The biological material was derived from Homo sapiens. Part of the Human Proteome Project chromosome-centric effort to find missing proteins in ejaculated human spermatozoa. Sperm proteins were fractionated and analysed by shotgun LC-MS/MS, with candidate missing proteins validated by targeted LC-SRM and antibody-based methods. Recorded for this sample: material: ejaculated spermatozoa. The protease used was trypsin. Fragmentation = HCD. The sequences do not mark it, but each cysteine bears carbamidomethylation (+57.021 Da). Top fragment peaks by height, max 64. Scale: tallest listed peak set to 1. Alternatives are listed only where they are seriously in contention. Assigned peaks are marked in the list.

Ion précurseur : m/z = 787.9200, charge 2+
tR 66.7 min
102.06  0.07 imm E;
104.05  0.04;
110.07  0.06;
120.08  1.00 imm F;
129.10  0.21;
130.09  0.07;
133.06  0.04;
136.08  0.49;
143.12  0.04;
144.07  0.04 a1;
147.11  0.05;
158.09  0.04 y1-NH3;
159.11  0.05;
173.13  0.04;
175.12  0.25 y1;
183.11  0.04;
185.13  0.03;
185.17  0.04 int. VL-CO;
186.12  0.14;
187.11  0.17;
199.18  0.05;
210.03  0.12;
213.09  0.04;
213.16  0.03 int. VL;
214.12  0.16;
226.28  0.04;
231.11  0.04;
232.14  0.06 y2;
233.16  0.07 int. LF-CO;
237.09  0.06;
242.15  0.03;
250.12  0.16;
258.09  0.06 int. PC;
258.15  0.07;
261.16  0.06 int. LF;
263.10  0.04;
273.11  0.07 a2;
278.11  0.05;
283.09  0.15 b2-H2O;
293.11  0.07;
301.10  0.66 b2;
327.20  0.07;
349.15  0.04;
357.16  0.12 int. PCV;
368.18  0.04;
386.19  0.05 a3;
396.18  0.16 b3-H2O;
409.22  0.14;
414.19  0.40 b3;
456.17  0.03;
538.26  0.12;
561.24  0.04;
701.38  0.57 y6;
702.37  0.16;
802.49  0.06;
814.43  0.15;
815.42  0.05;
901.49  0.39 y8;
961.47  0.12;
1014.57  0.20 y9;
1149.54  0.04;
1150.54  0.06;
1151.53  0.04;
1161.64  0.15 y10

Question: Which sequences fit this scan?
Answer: (+42.01)-EELFLSIPCVLGR
How sure: firm
Could also be: -

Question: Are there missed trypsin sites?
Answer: There are none.